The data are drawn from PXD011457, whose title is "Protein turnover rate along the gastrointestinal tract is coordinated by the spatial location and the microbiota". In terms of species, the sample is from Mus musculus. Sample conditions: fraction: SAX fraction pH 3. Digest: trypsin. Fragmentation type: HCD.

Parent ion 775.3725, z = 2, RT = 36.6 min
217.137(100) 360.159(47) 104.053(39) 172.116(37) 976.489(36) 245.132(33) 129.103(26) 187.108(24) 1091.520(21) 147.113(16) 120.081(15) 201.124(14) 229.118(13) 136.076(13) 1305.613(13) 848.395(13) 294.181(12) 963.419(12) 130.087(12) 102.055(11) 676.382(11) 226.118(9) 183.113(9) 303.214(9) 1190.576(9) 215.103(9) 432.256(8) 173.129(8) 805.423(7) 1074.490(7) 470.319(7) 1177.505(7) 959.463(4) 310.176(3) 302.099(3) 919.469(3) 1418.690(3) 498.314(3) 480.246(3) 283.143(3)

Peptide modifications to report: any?
No, none.

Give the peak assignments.
y1 +K 147.113 | y2 +R 303.214 | y3 +E 432.256 | y5 +MI 676.382 | y6 +E 805.423 | y7 +N 919.469 | y8 +G 976.489 | y9 +D 1091.520 | y10 +V 1190.576 | y11 +D 1305.613 | y12 +L 1418.690 | b2 +ML 245.132 | b3 +D 360.159 | y1-H2O 129.103 | y1-NH3 130.087 | y8-NH3 959.463 | y9-NH3 1074.490 | a2 217.137 | internal-DV-CO 187.108 | internal-LD-CO 201.124 | internal-DV 215.103 | internal-LD 229.118 | immonium E 102.055 | immonium M 104.053

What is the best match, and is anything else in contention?
MLDVDGNEMIERK (0.99)

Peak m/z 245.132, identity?
m/z 245.132 corresponds to b2, i.e. the first 2 residues (ML), charge 1+.